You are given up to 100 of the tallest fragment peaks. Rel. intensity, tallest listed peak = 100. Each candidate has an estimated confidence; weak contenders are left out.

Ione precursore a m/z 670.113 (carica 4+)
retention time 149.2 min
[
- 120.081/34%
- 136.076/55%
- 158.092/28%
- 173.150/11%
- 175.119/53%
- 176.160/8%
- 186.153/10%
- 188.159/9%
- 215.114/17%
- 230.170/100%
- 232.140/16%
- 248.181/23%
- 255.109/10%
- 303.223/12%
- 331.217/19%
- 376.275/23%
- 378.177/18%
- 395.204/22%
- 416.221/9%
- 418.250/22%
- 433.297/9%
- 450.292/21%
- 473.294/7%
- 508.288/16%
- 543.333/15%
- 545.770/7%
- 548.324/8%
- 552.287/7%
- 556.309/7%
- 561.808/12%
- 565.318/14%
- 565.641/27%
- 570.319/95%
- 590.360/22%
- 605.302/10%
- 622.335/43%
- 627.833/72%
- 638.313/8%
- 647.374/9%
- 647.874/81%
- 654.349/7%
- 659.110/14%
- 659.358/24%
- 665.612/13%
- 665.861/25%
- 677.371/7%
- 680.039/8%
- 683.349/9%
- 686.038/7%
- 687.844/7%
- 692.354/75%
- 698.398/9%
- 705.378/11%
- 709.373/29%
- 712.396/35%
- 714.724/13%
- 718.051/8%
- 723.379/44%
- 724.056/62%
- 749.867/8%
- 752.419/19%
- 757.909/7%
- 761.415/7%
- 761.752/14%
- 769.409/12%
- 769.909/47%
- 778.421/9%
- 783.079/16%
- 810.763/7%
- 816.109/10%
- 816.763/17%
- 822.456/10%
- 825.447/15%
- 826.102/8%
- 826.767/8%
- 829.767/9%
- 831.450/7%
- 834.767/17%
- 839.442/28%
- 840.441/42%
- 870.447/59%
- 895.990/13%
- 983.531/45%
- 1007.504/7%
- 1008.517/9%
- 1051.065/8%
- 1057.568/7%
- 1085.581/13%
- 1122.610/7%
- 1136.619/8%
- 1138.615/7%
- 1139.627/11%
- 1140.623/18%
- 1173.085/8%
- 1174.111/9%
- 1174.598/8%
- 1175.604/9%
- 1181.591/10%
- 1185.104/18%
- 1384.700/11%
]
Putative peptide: (tmt)-TSFGSLK(tmt)DEDRIFTNLYGR
Probability: 99%
PTMs: a TMT 6/10/11-plex tag on the N-terminus and a TMT 6/10/11-plex tag on K7; Molecular formula: C114[13C]8H191N29[15N]2O36; Bond coverage: 18 of 18; Source protein: NADH dehydrogenase [ubiquinone] flavoprotein 1, mitochondrial (NDUFV1, P49821); Observed mass: 2676.423 Da; Order not shown by the fragments: none
Peak assignments:
120.081 imm. F
136.076 imm. Y
158.092 y1-NH3
175.119 y1
215.114 y2-NH3
230.170 tag ion
232.140 y2
303.223 a1
331.217 b1
378.177 y3-NH3
395.204 y3
418.250 b2
473.294 int K(tmt)D
508.288 y4
561.808 y9-NH3^2+
565.318 b3
565.641 b11^3+
570.319 y9^2+
590.360 b7^2+
605.302 y5-NH3
622.335 b4
627.833 y10^2+
647.874 b8^2+
665.612 precursor-H2O^4+
665.861 precursor-NH3^4+
683.349 y11-H2O^2+
686.038 b14^3+
692.354 y11^2+
709.373 b5
712.396 b9^2+
723.379 y6
724.056 b15^3+
749.867 y12^2+
761.752 b16^3+
769.909 b10^2+
783.079 y18^3+
816.109 b17^3+
822.456 b6
839.442 b11-NH3^2+
870.447 y7
895.990 b12-NH3^2+
983.531 y8
1085.581 b15^2+
1122.610 y9-NH3
1139.627 y9
1174.111 y18^2+

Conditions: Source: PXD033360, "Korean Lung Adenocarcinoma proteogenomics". This sample is of Homo sapiens origin. Sample conditions: material: lung tissue; clinical group: never-smoker lung adenocarcinoma without EGFR or ALK alteration; extract: tryptic peptides, high-pH reversed-phase fraction, global proteome; fraction: 10. Peptides were produced with trypsin as the protease. These are HCD spectra acquired on Q Exactive.